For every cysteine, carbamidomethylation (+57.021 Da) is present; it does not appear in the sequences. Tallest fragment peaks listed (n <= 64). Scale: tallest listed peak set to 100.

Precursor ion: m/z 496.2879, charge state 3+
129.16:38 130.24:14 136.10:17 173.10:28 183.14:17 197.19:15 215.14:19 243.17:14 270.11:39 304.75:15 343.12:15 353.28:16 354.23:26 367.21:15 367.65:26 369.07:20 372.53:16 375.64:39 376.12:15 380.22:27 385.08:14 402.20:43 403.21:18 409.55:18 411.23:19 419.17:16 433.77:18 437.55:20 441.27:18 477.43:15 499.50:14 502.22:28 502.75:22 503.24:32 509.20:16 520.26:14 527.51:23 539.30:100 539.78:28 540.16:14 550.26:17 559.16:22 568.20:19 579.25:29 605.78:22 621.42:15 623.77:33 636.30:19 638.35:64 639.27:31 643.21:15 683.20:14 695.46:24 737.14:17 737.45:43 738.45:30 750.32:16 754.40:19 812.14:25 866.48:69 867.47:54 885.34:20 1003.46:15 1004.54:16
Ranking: {"KLELHEVVHQVR": 0.99}
Mods: none
Mass error: +0.2 ppm
Explained intensity: 38%
From protein: Histidine--tRNA ligase (hisS, Q118Q2)
Location: 498-509
Protein's organism: Trichodesmium erythraeum
Neutral mass: 1485.842 Da
Fragment annotation: 539.30 y4 | 866.48 y7 | 638.35 y5 | 402.20 y3 | 737.45 y6 | 375.64 b6^2+ | 270.11 y4^2+ | 623.77 y10^2+ | 639.27 y5 isotope | 502.22 y8^2+ | 354.23 b3-NH3 | 559.16 y9^2+ | 433.77 y7^2+ | 750.32 b6 | 621.42 b5 | 1003.46 y8

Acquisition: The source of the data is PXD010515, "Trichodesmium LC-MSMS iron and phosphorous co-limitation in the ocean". The sample was sourced from Trichodesmium erythraeum IMS101. Sample conditions: strain: IMS101. Peptides were generated by digestion with trypsin. Spectrometer: Orbitrap Fusion. Low-resolution MS/MS; allow 0.5 m/z on fragment masses.